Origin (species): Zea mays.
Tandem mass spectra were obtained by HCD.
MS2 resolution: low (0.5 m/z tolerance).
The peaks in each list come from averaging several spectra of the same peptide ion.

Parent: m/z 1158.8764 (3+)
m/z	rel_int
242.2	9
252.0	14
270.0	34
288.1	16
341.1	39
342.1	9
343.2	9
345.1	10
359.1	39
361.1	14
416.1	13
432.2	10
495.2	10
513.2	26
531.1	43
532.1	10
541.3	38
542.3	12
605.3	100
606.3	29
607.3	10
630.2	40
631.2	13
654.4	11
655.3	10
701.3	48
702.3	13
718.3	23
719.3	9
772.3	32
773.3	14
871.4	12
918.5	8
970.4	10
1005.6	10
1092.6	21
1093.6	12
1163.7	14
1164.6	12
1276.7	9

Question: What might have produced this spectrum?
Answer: (+42.01)-GSTAGDVAAVVDEEAC(+57.02)MYAMQLASSSILPM(+15.99)TLK (confidence 0.99)

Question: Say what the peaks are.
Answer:
  242.2 y2-H2O
  270.0 b3-H2O
  288.1 b3
  341.1 b4-H2O
  343.2 y3-H2O
  359.1 b4
  361.1 y3
  416.1 b5
  513.2 b6-H2O
  531.1 b6
  532.1 b6 13C
  605.3 y5
  606.3 y5 13C
  630.2 b7
  631.2 b7 13C
  701.3 b8
  702.3 b8 13C
  718.3 y6
  719.3 y6 13C
  772.3 b9
  773.3 b9 13C
  871.4 b10
  918.5 y8
  970.4 b11 or b19 2+
  1005.6 y9
  1092.6 y10
  1093.6 y10 13C
  1163.7 y11
  1164.6 y11 13C
  1276.7 y12

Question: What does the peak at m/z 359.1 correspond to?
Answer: m/z 359.1 is assigned as b4, that is, the first 4 residues (GSTA), charge 1+.

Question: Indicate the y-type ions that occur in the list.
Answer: y3, y5, y6, y8, y9, y10, y11 and y12.